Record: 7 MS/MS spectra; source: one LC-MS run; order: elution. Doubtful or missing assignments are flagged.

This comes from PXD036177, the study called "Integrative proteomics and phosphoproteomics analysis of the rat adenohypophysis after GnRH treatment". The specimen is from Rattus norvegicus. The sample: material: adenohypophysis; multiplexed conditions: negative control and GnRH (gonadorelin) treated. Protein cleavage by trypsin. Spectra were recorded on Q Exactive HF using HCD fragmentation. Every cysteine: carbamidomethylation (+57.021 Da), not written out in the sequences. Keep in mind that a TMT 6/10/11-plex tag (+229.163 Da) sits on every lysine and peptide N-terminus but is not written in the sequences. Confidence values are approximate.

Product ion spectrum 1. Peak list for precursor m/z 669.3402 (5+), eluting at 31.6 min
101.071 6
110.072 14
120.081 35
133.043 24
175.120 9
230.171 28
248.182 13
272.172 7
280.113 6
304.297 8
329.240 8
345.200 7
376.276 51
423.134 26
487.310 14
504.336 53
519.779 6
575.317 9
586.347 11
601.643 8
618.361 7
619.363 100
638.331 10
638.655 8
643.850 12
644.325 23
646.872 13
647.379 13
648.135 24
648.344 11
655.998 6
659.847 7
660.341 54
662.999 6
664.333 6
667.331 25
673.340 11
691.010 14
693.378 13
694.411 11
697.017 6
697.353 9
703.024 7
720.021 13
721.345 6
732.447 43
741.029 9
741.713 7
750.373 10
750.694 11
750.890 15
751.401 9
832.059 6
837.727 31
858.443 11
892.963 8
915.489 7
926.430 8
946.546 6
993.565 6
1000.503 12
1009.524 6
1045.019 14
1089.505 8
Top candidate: SVEDVRPHHVDTNSQSACFDVIDQK isolated at M+1 (confident, 99%)
Theoretical neutral mass: 3340.6512 Da; Bond coverage: 16 of 24; Residues whose order the peaks leave open: S1-D4, V5-H8, T12-N13, C18-F19
Fragment ions:
101.071 6 immonium Q
110.072 14 immonium H
120.081 35 immonium F
133.043 24 immonium C(cam)
175.120 9 n/a
230.171 28 cleaved tag
248.182 13 n/a
272.172 7 n/a
280.113 6 n/a
304.297 8 n/a
329.240 8 n/a
345.200 7 n/a
376.276 51 y1
423.134 26 internal CFD
487.310 14 y2-NH3
504.336 53 y2
519.779 6 n/a
575.317 9 b8(2+)
586.347 11 n/a
601.643 8 b14(3+)
618.361 7 n/a
619.363 100 y3
638.331 10 n/a
638.655 8 n/a
643.850 12 b9(2+)
644.325 23 b15(3+)
646.872 13 n/a
647.379 13 n/a
648.135 24 n/a
648.344 11 n/a
655.998 6 n/a
659.847 7 n/a
660.341 54 b4
662.999 6 n/a
664.333 6 n/a
667.331 25 n/a
673.340 11 b16(3+)
691.010 14 n/a
693.378 13 b10(2+)
694.411 11 n/a
697.017 6 b17(3+)
697.353 9 y10-H2O(2+)
703.024 7 n/a
720.021 13 n/a
721.345 6 n/a
732.447 43 y4
741.029 9 n/a
741.713 7 n/a
750.373 10 n/a
750.694 11 n/a
750.890 15 b11(2+)
751.401 9 n/a
832.059 6 n/a
837.727 31 b20(3+)
858.443 11 b13(2+)
892.963 8 b14-H2O(2+)
915.489 7 n/a
926.430 8 n/a
946.546 6 y6
993.565 6 n/a
1000.503 12 b16-H2O(2+)
1009.524 6 n/a
1045.019 14 b17(2+)
1089.505 8 n/a

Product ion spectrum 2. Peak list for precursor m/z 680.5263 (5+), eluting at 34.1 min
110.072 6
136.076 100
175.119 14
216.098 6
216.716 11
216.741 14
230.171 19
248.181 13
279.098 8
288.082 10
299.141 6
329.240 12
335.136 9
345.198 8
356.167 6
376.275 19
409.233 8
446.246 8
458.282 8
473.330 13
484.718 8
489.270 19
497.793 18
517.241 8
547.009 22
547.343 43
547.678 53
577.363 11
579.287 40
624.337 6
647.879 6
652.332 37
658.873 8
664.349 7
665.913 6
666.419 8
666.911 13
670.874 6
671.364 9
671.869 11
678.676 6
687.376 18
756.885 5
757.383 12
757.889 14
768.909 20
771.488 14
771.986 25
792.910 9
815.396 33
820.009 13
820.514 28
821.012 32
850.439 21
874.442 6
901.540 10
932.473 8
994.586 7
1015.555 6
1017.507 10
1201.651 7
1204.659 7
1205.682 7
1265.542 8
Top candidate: VCYYYDGDVGNYYYGQGHPMKPHR isolated at M+1 (confident, 99%)
Theoretical neutral mass: 3396.5850 Da; Bond coverage: 13 of 23; Residues whose order the peaks leave open: Y5-D8, G10-Y12, Q16-H18, P19-K21, P22-H23
Fragment ions:
110.072 6 immonium H
136.076 100 immonium Y
175.119 14 y1
216.098 6 n/a
216.716 11 n/a
216.741 14 n/a
230.171 19 cleaved tag
248.181 13 n/a
279.098 8 n/a
288.082 10 internal DGD
299.141 6 n/a
329.240 12 b1
335.136 9 internal GNY
345.198 8 n/a
356.167 6 n/a
376.275 19 n/a
409.233 8 y3
446.246 8 n/a
458.282 8 n/a
473.330 13 n/a
484.718 8 n/a
489.270 19 b2
497.793 18 y6(2+)
517.241 8 n/a
547.009 22 n/a
547.343 43 n/a
547.678 53 n/a
577.363 11 n/a
579.287 40 n/a
624.337 6 a3
647.879 6 n/a
652.332 37 b3
658.873 8 y9(2+)
664.349 7 n/a
665.913 6 n/a
666.419 8 n/a
666.911 13 n/a
670.874 6 n/a
671.364 9 n/a
671.869 11 n/a
678.676 6 y15(3+)
687.376 18 y10(2+)
756.885 5 n/a
757.383 12 n/a
757.889 14 n/a
768.909 20 y11(2+)
771.488 14 n/a
771.986 25 n/a
792.910 9 n/a
815.396 33 b4
820.009 13 n/a
820.514 28 n/a
821.012 32 n/a
850.439 21 y12(2+)
874.442 6 n/a
901.540 10 n/a
932.473 8 n/a
994.586 7 y6
1015.555 6 n/a
1017.507 10 y15(2+)
1201.651 7 n/a
1204.659 7 n/a
1205.682 7 n/a
1265.542 8 b8

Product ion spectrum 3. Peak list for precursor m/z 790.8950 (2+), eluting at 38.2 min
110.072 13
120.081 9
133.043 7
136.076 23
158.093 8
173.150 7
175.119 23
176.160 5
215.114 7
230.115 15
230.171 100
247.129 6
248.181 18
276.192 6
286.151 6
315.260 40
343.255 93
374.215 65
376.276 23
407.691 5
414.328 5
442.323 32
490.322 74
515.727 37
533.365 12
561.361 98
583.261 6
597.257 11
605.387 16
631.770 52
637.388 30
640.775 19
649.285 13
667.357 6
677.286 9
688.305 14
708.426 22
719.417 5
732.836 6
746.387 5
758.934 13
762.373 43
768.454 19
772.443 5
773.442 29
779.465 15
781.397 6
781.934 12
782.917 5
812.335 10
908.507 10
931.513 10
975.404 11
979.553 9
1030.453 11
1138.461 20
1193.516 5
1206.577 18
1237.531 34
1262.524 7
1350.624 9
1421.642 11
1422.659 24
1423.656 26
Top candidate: IVYYYCDAAGR isolated at M+1 (confident, 99%)
Theoretical neutral mass: 1578.7704 Da; Bond coverage: 7 of 10; Residues whose order the peaks leave open: C6-D7, A8-G10
Fragment ions:
110.072 13 n/a
120.081 9 n/a
133.043 7 immonium C(cam)
136.076 23 immonium Y
158.093 8 y1-NH3
173.150 7 n/a
175.119 23 y1
176.160 5 n/a
215.114 7 y2-NH3
230.115 15 n/a
230.171 100 cleaved tag
247.129 6 n/a
248.181 18 n/a
276.192 6 n/a
286.151 6 y3-NH3
315.260 40 a1
343.255 93 b1
374.215 65 y4
376.276 23 n/a
407.691 5 n/a
414.328 5 a2
442.323 32 b2
490.322 74 n/a
515.727 37 n/a
533.365 12 n/a
561.361 98 n/a
583.261 6 n/a
597.257 11 n/a
605.387 16 b3
631.770 52 n/a
637.388 30 n/a
640.775 19 n/a
649.285 13 n/a
667.357 6 n/a
677.286 9 n/a
688.305 14 n/a
708.426 22 n/a
719.417 5 n/a
732.836 6 n/a
746.387 5 n/a
758.934 13 n/a
762.373 43 n/a
768.454 19 b4
772.443 5 n/a
773.442 29 n/a
779.465 15 n/a
781.397 6 precursor-H2O(2+)
781.934 12 n/a
782.917 5 n/a
812.335 10 y7
908.507 10 n/a
931.513 10 b5
975.404 11 y8
979.553 9 n/a
1030.453 11 n/a
1138.461 20 y9
1193.516 5 n/a
1206.577 18 b7
1237.531 34 y10
1262.524 7 n/a
1350.624 9 n/a
1421.642 11 n/a
1422.659 24 n/a
1423.656 26 n/a

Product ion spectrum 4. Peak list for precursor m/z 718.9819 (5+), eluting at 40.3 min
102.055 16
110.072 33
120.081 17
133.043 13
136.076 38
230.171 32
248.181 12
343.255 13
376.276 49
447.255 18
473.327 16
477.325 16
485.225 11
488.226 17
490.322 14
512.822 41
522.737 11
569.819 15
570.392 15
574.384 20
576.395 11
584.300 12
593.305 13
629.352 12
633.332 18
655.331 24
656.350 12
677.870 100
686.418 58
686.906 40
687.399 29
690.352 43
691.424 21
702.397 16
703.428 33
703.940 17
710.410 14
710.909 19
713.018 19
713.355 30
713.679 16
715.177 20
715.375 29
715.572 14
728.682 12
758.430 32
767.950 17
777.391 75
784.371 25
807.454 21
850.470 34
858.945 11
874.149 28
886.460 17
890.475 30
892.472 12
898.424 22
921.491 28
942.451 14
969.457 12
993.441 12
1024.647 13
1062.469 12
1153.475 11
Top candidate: YFDENAAEDFEKHESVEYKPPK isolated at M+2 (confident, 99%)
Theoretical neutral mass: 3587.8596 Da; Bond coverage: 10 of 21; Residues whose order the peaks leave open: Y1-D3, D9-H13, S15-P20
Fragment ions:
102.055 16 immonium E
110.072 33 immonium H
120.081 17 immonium F
133.043 13 n/a
136.076 38 immonium Y
230.171 32 cleaved tag
248.181 12 n/a
343.255 13 n/a
376.276 49 y1
447.255 18 n/a
473.327 16 y2
477.325 16 n/a
485.225 11 n/a
488.226 17 n/a
490.322 14 n/a
512.822 41 n/a
522.737 11 n/a
569.819 15 n/a
570.392 15 n/a
574.384 20 n/a
576.395 11 n/a
584.300 12 n/a
593.305 13 n/a
629.352 12 n/a
633.332 18 n/a
655.331 24 b3
656.350 12 n/a
677.870 100 n/a
686.418 58 n/a
686.906 40 n/a
687.399 29 n/a
690.352 43 n/a
691.424 21 n/a
702.397 16 n/a
703.428 33 y8(2+)
703.940 17 n/a
710.410 14 n/a
710.909 19 n/a
713.018 19 n/a
713.355 30 n/a
713.679 16 n/a
715.177 20 precursor-NH3(5+)
715.375 29 precursor-NH3(5+) M+1
715.572 14 precursor-NH3(5+) M+2
728.682 12 b14(3+)
758.430 32 n/a
767.950 17 y9(2+)
777.391 75 n/a
784.371 25 b4
807.454 21 y14(3+)
850.470 34 y15(3+)
858.945 11 n/a
874.149 28 y16(3+)
886.460 17 n/a
890.475 30 n/a
892.472 12 n/a
898.424 22 b5
921.491 28 n/a
942.451 14 n/a
969.457 12 b6
993.441 12 n/a
1024.647 13 n/a
1062.469 12 n/a
1153.475 11 n/a

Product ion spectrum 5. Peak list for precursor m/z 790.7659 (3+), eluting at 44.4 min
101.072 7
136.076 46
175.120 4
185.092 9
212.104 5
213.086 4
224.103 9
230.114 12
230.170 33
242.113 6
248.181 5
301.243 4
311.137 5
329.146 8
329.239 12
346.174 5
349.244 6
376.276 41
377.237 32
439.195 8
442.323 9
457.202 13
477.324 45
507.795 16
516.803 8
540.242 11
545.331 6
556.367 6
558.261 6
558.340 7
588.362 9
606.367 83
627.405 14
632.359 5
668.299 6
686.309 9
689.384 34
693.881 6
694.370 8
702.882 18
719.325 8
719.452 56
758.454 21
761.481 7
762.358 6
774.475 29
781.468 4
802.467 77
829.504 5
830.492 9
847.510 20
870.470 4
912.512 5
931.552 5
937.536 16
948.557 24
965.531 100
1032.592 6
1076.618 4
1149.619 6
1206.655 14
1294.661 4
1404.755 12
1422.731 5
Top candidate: FPASGLYPSGSQTQIETK isolated at M+1 (confident, 99%)
Theoretical neutral mass: 2368.2680 Da; Bond coverage: 14 of 17; Residues whose order the peaks leave open: P2-A3, P8-S9, G10-S11
Fragment ions:
101.072 7 immonium Q
136.076 46 immonium Y
175.120 4 n/a
185.092 9 internal PS
212.104 5 internal QT-H2O
213.086 4 n/a
224.103 9 internal PSG-H2O
230.114 12 internal QT
230.170 33 cleaved tag
242.113 6 internal PSG
248.181 5 n/a
301.243 4 n/a
311.137 5 n/a
329.146 8 internal PSGS
329.239 12 n/a
346.174 5 n/a
349.244 6 a1
376.276 41 y1
377.237 32 b1
439.195 8 n/a
442.323 9 n/a
457.202 13 internal PSGSQ
477.324 45 y2
507.795 16 n/a
516.803 8 n/a
540.242 11 n/a
545.331 6 b3
556.367 6 n/a
558.261 6 n/a
558.340 7 n/a
588.362 9 y3-H2O
606.367 83 y3
627.405 14 n/a
632.359 5 b4
668.299 6 n/a
686.309 9 n/a
689.384 34 b5
693.881 6 y11-H2O(2+)
694.370 8 y11-NH3(2+)
702.882 18 y11(2+)
719.325 8 n/a
719.452 56 y4
758.454 21 n/a
761.481 7 n/a
762.358 6 n/a
774.475 29 a6
781.468 4 n/a
802.467 77 b6
829.504 5 y5-H2O
830.492 9 n/a
847.510 20 y5
870.470 4 n/a
912.512 5 n/a
931.552 5 n/a
937.536 16 a7
948.557 24 y6
965.531 100 b7
1032.592 6 n/a
1076.618 4 y7
1149.619 6 b9
1206.655 14 n/a
1294.661 4 n/a
1404.755 12 y11
1422.731 5 n/a

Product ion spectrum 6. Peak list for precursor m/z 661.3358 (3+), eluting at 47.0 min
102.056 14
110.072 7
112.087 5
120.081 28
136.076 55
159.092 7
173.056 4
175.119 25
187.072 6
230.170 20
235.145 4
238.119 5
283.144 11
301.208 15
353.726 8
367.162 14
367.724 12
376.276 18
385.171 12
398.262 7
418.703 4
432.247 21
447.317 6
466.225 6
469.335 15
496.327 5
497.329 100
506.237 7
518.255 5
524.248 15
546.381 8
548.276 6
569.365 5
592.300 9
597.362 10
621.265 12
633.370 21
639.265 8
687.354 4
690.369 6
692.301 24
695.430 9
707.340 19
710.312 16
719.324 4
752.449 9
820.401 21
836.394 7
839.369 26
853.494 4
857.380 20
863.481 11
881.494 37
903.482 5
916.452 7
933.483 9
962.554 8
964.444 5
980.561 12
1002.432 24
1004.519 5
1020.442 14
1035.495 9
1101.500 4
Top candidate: no peptide assigned

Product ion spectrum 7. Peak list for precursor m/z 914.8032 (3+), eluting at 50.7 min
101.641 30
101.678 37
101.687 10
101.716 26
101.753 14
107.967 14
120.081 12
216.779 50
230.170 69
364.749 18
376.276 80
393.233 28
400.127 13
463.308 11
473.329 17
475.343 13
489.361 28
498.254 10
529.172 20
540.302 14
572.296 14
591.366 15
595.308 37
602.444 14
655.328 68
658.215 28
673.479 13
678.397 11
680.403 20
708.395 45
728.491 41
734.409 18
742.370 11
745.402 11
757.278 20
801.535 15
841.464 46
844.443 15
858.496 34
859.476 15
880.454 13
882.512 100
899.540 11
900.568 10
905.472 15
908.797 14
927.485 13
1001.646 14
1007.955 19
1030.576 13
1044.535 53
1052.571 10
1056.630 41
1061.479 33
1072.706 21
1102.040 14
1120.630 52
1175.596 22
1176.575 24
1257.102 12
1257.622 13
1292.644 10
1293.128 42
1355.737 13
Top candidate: LWSEIPSEIAIDDYDSSGASK isolated at M+1 (fairly confident, 85%); or something unlisted (doubtful, 15%)
Theoretical neutral mass: 2740.3849 Da; Bond coverage: 8 of 20; Residues whose order the peaks leave open: L1-E4, P6-A10, I11-Y14, D15-S16, G18-A19
Fragment ions:
101.641 30 n/a
101.678 37 n/a
101.687 10 n/a
101.716 26 n/a
101.753 14 n/a
107.967 14 n/a
120.081 12 n/a
216.779 50 n/a
230.170 69 cleaved tag
364.749 18 n/a
376.276 80 y1
393.233 28 n/a
400.127 13 n/a
463.308 11 y2
473.329 17 n/a
475.343 13 n/a
489.361 28 n/a
498.254 10 n/a
529.172 20 n/a
540.302 14 n/a
572.296 14 n/a
591.366 15 y4
595.308 37 n/a
602.444 14 n/a
655.328 68 n/a
658.215 28 n/a
673.479 13 n/a
678.397 11 y5
680.403 20 n/a
708.395 45 n/a
728.491 41 n/a
734.409 18 n/a
742.370 11 n/a
745.402 11 b4
757.278 20 n/a
801.535 15 n/a
841.464 46 n/a
844.443 15 n/a
858.496 34 b5
859.476 15 n/a
880.454 13 y7
882.512 100 n/a
899.540 11 n/a
900.568 10 n/a
905.472 15 n/a
908.797 14 precursor-NH3(3+)
927.485 13 n/a
1001.646 14 n/a
1007.955 19 n/a
1030.576 13 n/a
1044.535 53 n/a
1052.571 10 n/a
1056.630 41 n/a
1061.479 33 n/a
1072.706 21 n/a
1102.040 14 n/a
1120.630 52 n/a
1175.596 22 n/a
1176.575 24 n/a
1257.102 12 n/a
1257.622 13 n/a
1292.644 10 n/a
1293.128 42 n/a
1355.737 13 b10